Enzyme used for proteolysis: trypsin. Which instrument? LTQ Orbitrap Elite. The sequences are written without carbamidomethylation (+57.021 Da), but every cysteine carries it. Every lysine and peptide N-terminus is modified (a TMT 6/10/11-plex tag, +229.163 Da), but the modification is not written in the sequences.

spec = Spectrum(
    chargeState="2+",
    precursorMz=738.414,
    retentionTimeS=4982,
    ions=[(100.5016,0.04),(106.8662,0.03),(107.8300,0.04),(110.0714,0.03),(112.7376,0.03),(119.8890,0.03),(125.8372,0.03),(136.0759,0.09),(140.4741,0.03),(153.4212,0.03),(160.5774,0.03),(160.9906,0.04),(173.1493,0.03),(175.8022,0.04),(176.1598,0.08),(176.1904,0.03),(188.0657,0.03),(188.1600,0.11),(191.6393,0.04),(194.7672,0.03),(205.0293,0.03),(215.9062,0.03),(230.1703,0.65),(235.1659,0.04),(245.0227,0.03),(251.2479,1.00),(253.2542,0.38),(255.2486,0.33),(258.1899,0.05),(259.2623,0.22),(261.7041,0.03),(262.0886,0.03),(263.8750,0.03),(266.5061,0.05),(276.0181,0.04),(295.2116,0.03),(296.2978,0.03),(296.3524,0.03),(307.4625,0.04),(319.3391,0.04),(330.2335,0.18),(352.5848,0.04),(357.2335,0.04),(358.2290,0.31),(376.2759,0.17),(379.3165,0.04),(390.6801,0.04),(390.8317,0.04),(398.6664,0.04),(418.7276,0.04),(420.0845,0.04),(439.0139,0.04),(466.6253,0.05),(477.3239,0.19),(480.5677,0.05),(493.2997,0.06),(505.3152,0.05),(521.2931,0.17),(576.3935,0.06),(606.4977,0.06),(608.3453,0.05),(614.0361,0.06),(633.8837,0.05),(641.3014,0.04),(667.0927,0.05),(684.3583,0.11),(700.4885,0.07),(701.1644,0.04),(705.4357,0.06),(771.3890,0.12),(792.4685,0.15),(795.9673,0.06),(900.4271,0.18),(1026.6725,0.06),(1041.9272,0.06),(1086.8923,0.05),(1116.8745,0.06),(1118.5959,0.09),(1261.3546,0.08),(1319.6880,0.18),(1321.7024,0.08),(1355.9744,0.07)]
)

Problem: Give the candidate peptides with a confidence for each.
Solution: QYYSEVTK (prob. 99%)

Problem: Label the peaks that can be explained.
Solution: 136.0759 [Imm-Y], 230.1703 [tag ion], 330.2335 [a1], 358.2290 [b1], 376.2759 [y1], 477.3239 [y2], 493.2997 [a2], 521.2931 [b2], 576.3935 [y3], 684.3583 [b3], 705.4357 [y4], 771.3890 [b4], 792.4685 [y5], 900.4271 [b5], 1118.5959 [y7]

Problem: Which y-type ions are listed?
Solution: y1, y2, y3, y4, y5 and y7.

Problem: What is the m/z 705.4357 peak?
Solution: m/z 705.4357 is labelled y4, which refers to the last 4 residues (EVTK), charge 1+.